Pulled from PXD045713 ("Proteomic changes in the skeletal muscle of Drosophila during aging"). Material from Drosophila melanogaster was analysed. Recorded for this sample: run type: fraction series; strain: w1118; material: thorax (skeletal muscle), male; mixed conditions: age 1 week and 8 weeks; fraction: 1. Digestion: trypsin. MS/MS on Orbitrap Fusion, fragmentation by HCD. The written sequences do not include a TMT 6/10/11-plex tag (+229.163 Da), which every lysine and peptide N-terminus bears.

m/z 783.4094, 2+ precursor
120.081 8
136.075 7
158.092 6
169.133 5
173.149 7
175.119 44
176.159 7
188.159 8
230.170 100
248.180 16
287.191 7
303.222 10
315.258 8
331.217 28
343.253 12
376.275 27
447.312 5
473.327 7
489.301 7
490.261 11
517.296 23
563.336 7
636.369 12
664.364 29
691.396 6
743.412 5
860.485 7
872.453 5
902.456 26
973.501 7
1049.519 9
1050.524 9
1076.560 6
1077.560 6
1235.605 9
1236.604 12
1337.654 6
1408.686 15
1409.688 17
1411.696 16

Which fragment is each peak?
| m/z | ion |
|---|---|
| 175.12 | y1 |
| 490.26 | y4 |
| 902.46 | y8 |
| 1049.52 | y9 |
| 1235.61 | y10 |
| 331.22 | b1 |
| 517.30 | b2 |
| 664.36 | b3 |
| 860.49 | b5 |
| 1076.56 | b7 |
| 158.09 | y1-NH3 |
| 743.41 | b4-H2O |
| 303.22 | a1 |
| 489.30 | a2 |
| 636.37 | a3 |
| 120.08 | immonium F |
| 230.17 | whole tag |
| 1050.52 | y9 isotope |
| 1077.56 | b7 isotope |
| 1236.60 | y10 isotope |

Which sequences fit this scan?
TWFPVSELSDR 99%

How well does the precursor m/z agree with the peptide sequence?
Since the calculated m/z is 783.4117, the error works out to -2.9 ppm.

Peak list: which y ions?
y1, y4, y8, y9 and y10.

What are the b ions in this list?
b1, b2, b3, b5 and b7.

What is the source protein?
Protein tyrosine phosphatase 36E, isoform A (Ptp36E, Q9VJ95), residues 375 to 385 (not unique: other genes encoding it, 1).